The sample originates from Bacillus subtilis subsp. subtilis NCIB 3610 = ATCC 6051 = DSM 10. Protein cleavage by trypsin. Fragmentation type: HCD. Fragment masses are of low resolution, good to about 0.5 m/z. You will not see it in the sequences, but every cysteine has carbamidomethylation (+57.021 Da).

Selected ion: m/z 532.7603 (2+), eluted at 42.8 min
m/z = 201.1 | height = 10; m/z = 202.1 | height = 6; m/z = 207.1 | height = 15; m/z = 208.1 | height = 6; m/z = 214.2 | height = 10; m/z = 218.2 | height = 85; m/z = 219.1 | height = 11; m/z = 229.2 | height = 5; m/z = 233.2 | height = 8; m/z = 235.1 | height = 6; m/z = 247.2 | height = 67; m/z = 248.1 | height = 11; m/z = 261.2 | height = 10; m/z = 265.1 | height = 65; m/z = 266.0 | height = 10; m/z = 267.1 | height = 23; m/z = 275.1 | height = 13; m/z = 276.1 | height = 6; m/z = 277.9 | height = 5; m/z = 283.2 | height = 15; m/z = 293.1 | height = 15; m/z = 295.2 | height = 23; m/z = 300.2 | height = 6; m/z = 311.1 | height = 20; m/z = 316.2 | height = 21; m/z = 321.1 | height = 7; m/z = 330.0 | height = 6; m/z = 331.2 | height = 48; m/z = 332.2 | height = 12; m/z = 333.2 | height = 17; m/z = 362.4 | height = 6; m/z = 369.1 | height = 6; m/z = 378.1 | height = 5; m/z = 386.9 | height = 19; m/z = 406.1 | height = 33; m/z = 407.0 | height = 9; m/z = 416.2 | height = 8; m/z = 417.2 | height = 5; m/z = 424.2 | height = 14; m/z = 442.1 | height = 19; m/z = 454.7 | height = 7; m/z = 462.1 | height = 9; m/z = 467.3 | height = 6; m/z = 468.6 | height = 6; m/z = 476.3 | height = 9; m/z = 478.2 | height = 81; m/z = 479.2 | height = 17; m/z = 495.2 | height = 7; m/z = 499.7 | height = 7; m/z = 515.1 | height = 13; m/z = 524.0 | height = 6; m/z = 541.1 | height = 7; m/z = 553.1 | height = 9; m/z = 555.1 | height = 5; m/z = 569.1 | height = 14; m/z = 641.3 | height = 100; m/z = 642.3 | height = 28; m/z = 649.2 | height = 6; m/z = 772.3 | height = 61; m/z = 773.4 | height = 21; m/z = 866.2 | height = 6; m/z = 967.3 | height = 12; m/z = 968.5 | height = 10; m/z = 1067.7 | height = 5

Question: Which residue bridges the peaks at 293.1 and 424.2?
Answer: The match is methionine (M): gap 131.1, residue mass 131.0.

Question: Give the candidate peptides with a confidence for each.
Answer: EYMYFLAK
Probability: 0.99
Also possible: none

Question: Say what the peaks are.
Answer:
m/z 218.2: y2
m/z 331.2: y3
m/z 478.2: y4
m/z 641.3: y5
m/z 321.1: y5(2+)
m/z 772.3: y6
m/z 386.9: y6(2+)
m/z 293.1: b2
m/z 424.2: b3
m/z 201.1: y2-NH3
m/z 275.1: b2-H2O
m/z 406.1: b3-H2O
m/z 265.1: a2
m/z 407.0: b3-H2O isotope
m/z 479.2: y4 isotope
m/z 642.3: y5 isotope
m/z 773.4: y6 isotope

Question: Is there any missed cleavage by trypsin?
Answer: Count: 0.

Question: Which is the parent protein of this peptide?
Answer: SPbeta prophage-derived uncharacterized protein YopQ (yopQ, O34448), residues 65 to 72.

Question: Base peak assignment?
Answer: What appears at m/z 641.3 is y5, namely the last 5 residues (YFLAK), charge 1+.

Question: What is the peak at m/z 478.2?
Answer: The peak at m/z 478.2 is y4: the last 4 residues (FLAK), charge 1+.